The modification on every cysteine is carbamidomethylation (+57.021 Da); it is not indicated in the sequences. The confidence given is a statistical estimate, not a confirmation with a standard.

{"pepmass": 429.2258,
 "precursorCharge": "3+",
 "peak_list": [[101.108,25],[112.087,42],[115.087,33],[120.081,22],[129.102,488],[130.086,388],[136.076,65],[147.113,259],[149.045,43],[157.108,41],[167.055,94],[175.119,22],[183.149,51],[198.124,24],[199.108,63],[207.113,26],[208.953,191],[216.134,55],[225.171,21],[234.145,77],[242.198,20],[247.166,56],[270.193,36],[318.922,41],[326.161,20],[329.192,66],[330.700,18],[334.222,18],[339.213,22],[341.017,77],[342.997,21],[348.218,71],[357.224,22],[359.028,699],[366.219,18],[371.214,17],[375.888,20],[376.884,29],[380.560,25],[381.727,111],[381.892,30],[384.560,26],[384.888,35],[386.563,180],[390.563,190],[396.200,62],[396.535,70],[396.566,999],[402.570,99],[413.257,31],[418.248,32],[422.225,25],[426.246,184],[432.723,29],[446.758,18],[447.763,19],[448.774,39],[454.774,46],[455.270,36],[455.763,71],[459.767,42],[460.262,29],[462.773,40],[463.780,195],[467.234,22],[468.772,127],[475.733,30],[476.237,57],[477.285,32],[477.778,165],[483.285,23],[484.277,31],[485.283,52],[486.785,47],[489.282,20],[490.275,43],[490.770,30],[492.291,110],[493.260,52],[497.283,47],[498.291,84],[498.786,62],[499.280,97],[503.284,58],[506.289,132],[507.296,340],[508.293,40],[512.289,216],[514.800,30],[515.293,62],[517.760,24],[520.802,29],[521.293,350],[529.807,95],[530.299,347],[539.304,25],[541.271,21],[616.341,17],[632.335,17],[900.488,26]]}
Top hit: RLSS[Phospho]LRASTSK - 0.85 / RLS[Phospho]SLRASTSK - 0.10
The site of the modification is ambiguous.
Mass error: +0.4 ppm | Explained intensity: 40% | Species: Homo sapiens | Observed mass: 1284.656 Da
Assignments (first sequence): y1 +K (147.113); y2 +S (234.145); y4 +ST (422.225); y5 +A (493.260); y7²⁺ +LR (381.727); b2 +RL (270.193); b3 +S (357.224); b7²⁺ (432.723); b8²⁺ +S (476.237); y1-H2O (129.102); y1-NH3 (130.086); y2-H2O (216.134); y6-NH3 (632.335); b3-H2O (339.213); b4-H3PO4 (426.246); b6-H3PO4²⁺ (348.218); b8-H2O²⁺ (467.234); b9-H3PO4²⁺ (477.778); b9-H2O²⁺ (517.760); b10-H3PO4²⁺ (521.293); a2 (242.198); precursor-H3PO4³⁺ (396.566); K immonium (101.108); R-NH3 immonium (112.087)

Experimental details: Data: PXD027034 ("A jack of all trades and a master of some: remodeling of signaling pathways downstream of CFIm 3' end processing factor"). The sample derives from Homo sapiens. The spectra were recorded on Q Exactive HF.